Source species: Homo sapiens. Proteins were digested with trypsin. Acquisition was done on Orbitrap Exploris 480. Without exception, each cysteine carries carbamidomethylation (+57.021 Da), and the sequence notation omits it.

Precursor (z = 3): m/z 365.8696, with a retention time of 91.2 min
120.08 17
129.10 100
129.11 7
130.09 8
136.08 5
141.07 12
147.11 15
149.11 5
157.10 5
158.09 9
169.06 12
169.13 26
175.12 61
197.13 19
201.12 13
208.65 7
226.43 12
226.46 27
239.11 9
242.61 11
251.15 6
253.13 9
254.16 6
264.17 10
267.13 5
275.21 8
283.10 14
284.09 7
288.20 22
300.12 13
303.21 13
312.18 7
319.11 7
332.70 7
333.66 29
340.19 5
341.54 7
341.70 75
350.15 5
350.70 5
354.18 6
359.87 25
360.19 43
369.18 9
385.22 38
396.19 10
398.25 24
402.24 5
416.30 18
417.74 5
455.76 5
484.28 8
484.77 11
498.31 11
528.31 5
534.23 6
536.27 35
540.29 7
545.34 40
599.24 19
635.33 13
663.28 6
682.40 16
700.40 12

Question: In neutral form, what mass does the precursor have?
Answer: The calculation (m/z − 1.00728) × 3 returns 1094.587 Da.

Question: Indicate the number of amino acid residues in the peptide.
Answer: A total of 9 residues.

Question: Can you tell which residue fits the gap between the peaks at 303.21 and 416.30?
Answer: The residue mass of leucine or isoleucine (L/I) is 113.08, which matches the gap of 113.09.

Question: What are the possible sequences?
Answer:
  QGDIHELKR, firm

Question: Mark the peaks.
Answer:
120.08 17 ?
129.10 100 ?
129.11 7 Imm-R
130.09 8 ?
136.08 5 ?
141.07 12 ?
147.11 15 ?
149.11 5 ?
157.10 5 ?
158.09 9 a2
169.06 12 b2-NH3
169.13 26 ?
175.12 61 y1
197.13 19 ?
201.12 13 ?
208.65 7 y3 2+
226.43 12 ?
226.46 27 ?
239.11 9 ?
242.61 11 ?
251.15 6 IH internal
253.13 9 ?
254.16 6 ?
264.17 10 y4-H2O 2+
267.13 5 b5-H2O 2+
275.21 8 ?
283.10 14 b3-H2O
284.09 7 b3-NH3
288.20 22 ?
300.12 13 ?
303.21 13 y2
312.18 7 ?
319.11 7 ?
332.70 7 y5-H2O 2+
333.66 29 ?
340.19 5 ?
341.54 7 ?
341.70 75 y5 2+
350.15 5 ?
350.70 5 ?
354.18 6 ?
359.87 25 precursor-H2O 3+
360.19 43 precursor-NH3 3+
369.18 9 ?
385.22 38 ?
396.19 10 b4-H2O
398.25 24 y6 2+
402.24 5 ?
416.30 18 y3
417.74 5 ?
455.76 5 y7 2+
484.28 8 ?
484.77 11 ?
498.31 11 ?
528.31 5 y4-NH3
534.23 6 b5-NH3
536.27 35 ?
540.29 7 ?
545.34 40 y4
599.24 19 ?
635.33 13 ?
663.28 6 b6-NH3
682.40 16 y5
700.40 12 ?

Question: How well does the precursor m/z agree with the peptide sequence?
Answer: Computed m/z 365.8684, giving +3.4 ppm error.

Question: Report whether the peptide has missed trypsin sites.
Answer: The number of missed sites is 1: after K8.

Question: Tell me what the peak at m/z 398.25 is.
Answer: Ion y6 2+ is the peak at m/z 398.25: the last 6 residues (IHELKR), charge 2+.